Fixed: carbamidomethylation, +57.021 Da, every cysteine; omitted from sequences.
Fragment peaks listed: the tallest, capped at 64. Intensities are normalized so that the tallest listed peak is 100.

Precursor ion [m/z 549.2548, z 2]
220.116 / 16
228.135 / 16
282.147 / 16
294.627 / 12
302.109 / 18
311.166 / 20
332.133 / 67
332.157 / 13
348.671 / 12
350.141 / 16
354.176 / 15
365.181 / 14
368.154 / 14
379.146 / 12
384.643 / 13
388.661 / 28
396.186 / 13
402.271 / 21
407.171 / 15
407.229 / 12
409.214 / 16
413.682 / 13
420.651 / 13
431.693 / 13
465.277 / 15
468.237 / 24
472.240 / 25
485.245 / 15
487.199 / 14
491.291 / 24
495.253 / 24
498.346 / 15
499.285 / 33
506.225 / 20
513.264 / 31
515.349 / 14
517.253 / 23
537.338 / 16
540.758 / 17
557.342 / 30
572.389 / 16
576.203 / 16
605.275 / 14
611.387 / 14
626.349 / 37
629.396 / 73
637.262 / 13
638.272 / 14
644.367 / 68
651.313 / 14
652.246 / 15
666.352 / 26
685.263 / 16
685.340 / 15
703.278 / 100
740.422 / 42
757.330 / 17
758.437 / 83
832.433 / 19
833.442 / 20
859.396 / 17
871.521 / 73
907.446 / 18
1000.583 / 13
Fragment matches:
b3-H2O	350.141
b3	368.154
b4-H2O	487.199
precursor-CH4SO++	517.253
b5	652.246
b6-CH4SO	703.278
y7	859.396
Peptide: HTEHM(+15.99)DALK (strong)
Molecular formula: C45H72N14O16S; Calculated monoisotopic mass: 1096.4971 Da; Matched intensity: 13%; Backbone bonds with an ion: 3 of 8; Source protein: Apolipoprotein A-Ib (apoa1b, A0A8C9ZIM2); Position in protein: 148-156

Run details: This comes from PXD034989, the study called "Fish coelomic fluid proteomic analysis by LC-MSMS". The peptides come from proteins digested with trypsin. The spectra were recorded on timsTOF Pro.